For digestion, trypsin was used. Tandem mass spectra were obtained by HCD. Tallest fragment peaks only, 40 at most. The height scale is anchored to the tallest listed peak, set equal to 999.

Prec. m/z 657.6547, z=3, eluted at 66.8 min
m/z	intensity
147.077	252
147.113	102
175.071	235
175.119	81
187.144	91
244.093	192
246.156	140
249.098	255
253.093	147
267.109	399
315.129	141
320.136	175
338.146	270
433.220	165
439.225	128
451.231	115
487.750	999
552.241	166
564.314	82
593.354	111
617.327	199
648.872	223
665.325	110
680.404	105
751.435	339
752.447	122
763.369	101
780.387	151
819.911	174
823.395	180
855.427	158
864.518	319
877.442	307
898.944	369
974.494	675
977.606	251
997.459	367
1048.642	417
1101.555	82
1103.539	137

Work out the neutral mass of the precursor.
Neutral mass: 1969.942 Da; formula: (m/z − 1.00728) × 3.

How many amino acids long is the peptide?
Number of residues: 18.

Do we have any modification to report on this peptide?
No.

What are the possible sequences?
{"SSSALGDHLEPPYEIEAR": "confident"}

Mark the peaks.
mz,ion
487.750,y8^2
974.494,y8
898.944,y16^2
997.459,b10
877.442,y7
147.077,a2
175.071,b2
617.327,y5
244.093,b3-H2O
819.911,y14^2
855.427,y15^2
780.387,y6
253.093,int. DH
315.129,b4-H2O
246.156,y2
1103.539,y9
439.225,y7^2
763.369,y13^2
175.119,y1

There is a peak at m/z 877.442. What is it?
What appears at m/z 877.442 is y7, namely the last 7 residues (PYEIEAR), charge 1+.